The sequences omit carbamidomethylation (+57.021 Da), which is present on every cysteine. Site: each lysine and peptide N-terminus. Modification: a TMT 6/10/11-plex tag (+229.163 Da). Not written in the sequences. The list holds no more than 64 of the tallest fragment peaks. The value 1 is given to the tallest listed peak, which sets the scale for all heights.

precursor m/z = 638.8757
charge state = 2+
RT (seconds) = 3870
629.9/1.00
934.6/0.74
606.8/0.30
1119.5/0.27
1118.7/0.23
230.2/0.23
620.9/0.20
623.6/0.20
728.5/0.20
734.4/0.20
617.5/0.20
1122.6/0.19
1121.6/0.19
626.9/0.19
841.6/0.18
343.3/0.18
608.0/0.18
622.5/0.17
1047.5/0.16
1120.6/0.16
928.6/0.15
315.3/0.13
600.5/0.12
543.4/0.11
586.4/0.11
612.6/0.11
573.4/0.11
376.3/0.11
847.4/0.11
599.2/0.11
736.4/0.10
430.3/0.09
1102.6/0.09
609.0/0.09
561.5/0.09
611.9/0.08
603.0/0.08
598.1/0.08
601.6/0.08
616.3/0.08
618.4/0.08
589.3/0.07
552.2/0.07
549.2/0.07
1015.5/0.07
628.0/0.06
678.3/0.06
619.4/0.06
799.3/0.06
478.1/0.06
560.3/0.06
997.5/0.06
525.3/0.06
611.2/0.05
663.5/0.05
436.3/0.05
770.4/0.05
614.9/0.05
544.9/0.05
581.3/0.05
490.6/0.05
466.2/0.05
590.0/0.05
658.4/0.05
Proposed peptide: ISLGQLSSSR
Estimated confidence: almost certain
Chemical formula: C51[13C]4H98N15[15N]O18; Mass error: +1.5 ppm; Share of listed intensity explained: 41%; Backbone bonds with an ion: 9 of 9; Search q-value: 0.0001; Protein's organism: Homo sapiens; Observed mass: 1275.737 Da
Fragment ions: 315.3 a1, 343.3 b1, 430.3 b2, 436.3 y4, 525.3 b3-H2O, 543.4 b3, 549.2 y5, 600.5 b4, 629.9 precursor-H2O^2+, 728.5 b5, 734.4 y7, 841.6 b6, 847.4 y8, 928.6 b7, 934.6 y9, 997.5 b8-H2O, 1015.5 b8, 1102.6 b9

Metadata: The biological material was derived from Homo sapiens. Recorded for this sample: run type: fraction series; strain: Jurkat; material: cells; health: T-cell acute lymphoblastic leukemia cell line; time: 4 hours; tmt channels: vehicle (DMSO) x3, ALV1 1 µM, ALV2 1 µM; fraction: 3. Proteins were proteolysed with trypsin. The measurements used Orbitrap Fusion Lumos as the mass spectrometer and CID for fragmentation. Fragments were measured at unit resolution, so match them within 0.5 m/z.